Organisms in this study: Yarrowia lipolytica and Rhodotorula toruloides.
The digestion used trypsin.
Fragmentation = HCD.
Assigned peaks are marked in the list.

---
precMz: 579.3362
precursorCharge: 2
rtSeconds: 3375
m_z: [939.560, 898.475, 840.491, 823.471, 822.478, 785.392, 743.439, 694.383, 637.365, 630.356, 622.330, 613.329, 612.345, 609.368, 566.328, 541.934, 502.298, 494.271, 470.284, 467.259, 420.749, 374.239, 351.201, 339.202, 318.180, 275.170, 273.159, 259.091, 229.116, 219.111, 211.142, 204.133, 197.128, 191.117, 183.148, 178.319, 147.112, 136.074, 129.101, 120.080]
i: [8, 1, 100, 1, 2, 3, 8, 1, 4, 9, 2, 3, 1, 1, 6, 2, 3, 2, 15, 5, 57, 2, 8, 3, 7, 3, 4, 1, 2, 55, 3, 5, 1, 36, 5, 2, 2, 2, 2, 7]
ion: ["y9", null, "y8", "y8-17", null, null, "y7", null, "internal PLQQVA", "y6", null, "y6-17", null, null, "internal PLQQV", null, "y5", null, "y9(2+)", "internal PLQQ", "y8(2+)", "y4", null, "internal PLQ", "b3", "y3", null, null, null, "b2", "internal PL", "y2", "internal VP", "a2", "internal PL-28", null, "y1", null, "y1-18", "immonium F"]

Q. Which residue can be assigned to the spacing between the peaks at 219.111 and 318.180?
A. The two peaks differ by 99.069; this matches valine (V), residue mass 99.068.

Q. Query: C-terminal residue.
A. K = lysine.

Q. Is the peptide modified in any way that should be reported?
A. None to report.

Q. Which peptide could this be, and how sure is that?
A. AFVPLQQVAGK
Match confidence: 99%

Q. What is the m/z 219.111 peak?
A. m/z 219.111 is b2: the first 2 residues (AF), charge 1+.

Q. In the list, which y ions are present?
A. y1, y2, y3, y4, y5, y6, y7, y8 and y9.